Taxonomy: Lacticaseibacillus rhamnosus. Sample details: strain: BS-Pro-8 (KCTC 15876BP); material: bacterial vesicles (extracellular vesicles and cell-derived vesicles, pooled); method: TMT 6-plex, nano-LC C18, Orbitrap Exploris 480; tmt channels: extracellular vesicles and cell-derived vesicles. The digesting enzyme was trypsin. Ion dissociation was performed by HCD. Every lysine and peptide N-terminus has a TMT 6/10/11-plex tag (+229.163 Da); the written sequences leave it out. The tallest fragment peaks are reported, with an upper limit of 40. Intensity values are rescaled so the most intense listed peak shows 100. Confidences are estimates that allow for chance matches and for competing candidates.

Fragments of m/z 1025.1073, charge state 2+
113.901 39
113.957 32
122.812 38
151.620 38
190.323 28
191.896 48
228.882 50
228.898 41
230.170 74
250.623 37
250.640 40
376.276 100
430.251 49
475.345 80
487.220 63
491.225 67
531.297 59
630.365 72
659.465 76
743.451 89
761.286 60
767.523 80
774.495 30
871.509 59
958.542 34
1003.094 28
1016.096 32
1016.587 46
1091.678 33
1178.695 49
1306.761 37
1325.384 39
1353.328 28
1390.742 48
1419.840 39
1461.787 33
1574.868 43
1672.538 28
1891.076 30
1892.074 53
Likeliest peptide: AETVLQSGFIDAIVK (prob. 99%)
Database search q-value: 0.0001 | Species: Lacticaseibacillus rhamnosus | Observed mass: 2048.200 Da | Stretches of unproven order: A1-E2, G8-I10
Peaks accounted for:
whole tag	230.17
y1	376.28
b2	430.25
y2	475.35
b3	531.30
b4	630.37
y4	659.47
b5	743.45
y5	774.50
b6	871.51
b7	958.54
precursor-H2O++	1016.10
precursor-NH3++	1016.59
y8	1091.68
y9	1178.70
y10	1306.76
b11	1390.74
y11	1419.84
b12	1461.79
b13	1574.87